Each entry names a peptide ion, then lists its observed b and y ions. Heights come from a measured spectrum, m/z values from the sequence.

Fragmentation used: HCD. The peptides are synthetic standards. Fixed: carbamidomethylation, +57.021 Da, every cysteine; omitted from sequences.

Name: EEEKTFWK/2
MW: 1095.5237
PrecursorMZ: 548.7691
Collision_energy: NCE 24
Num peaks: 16
147.113 999 y1
259.092 519 b2
333.192 490 y2
355.205 140 y5++
388.135 110 b3
419.727 500 y6++
480.261 300 y3
484.248 330 y7++
516.230 60 b4
581.308 829 y4
617.278 80 b5
709.403 450 y5
764.346 130 b6
838.446 919 y6
950.425 280 b7
967.488 50 y7

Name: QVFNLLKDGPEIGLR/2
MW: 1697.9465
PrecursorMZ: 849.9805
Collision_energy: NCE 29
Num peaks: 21
175.119 166 y1
228.134 233 b2
345.224 166 y3
375.203 200 b3
458.309 200 y4
489.246 133 b4
602.330 200 b5
662.883 133 y12++
684.404 133 y6
715.414 100 b6
736.417 599 y13++
741.425 999 y7
785.951 100 y14++
856.452 733 y8
958.536 200 b8
984.547 766 y9
1097.631 599 y10
1210.715 133 y11
1241.652 67 b11
1324.758 133 y12
1471.827 166 y13

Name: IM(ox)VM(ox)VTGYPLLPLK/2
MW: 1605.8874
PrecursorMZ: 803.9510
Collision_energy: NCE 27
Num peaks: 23
147.113 70 y1
260.197 20 y2
261.127 609 b2
357.250 999 y3
360.195 320 b3
470.334 100 y4
507.231 260 b4
606.299 190 b5
624.357 30 y11++
673.891 180 y12++
680.471 440 y6
707.347 80 b6
747.409 120 y13++
764.368 40 b7
843.534 100 y7
900.555 390 y8
927.431 180 b8
1001.603 689 y9
1100.671 400 y10
1137.568 70 b10
1247.707 310 y11
1250.652 140 b11
1346.775 480 y12

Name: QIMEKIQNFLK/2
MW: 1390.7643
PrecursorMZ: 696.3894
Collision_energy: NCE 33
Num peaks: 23
147.113 599 y1
242.150 549 b2
260.197 340 y2
373.190 110 b3
407.265 130 y3
445.777 180 y7++
502.233 70 b4
510.298 60 y8++
521.308 270 y4
566.795 30 b9++
575.818 310 y9++
623.337 50 b10++
630.328 70 b5
632.360 290 y10++
649.367 410 y5
743.412 80 b6
762.451 599 y6
871.471 40 b7
890.546 440 y7
1019.588 400 y8
1132.582 60 b9
1150.629 999 y9
1245.666 30 b10

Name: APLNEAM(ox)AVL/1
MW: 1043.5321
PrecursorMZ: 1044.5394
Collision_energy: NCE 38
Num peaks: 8
169.097 759 b2
231.170 40 y2
282.181 333 b3
396.224 586 b4
525.267 999 b5
596.304 280 b6
743.339 213 b7
814.376 67 b8